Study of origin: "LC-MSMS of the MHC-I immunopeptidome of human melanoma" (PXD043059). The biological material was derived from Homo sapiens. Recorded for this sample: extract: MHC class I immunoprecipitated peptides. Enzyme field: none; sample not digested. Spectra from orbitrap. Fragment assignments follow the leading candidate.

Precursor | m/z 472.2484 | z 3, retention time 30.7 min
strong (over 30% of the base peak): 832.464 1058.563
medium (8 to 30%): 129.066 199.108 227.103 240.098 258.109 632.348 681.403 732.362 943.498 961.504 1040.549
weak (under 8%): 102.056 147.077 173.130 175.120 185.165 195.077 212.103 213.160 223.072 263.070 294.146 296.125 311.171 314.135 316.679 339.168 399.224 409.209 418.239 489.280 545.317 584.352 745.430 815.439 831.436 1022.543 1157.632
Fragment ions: {"175.120": "y1", "545.317": "y4", "632.348": "y5", "316.679": "y5++", "745.430": "y6", "832.464": "y7", "961.504": "y8", "1058.563": "y9", "1157.632": "y10", "258.109": "b2", "815.439": "y7-NH3", "943.498": "y8-H2O", "1040.549": "y9-H2O", "240.098": "b2-H2O", "339.168": "b3-H2O", "102.056": "a1", "199.108": "int(PE-CO)", "227.103": "int(PE)", "296.125": "int(PES-H2O)", "314.135": "int(PES)"}
Best hit: EQVPESISNQKR (confidence 99%)
Modified residues: none
Molecular formula: C58H99N19O22
Calculated mass: 1413.7212 Da
Precursor mass error: +1.5 ppm
Bond coverage: 8 of 11
Protein: Beta-1-syntrophin (SNTB1, Q13884)
Order not shown by the fragments: E1-Q2, N9-K11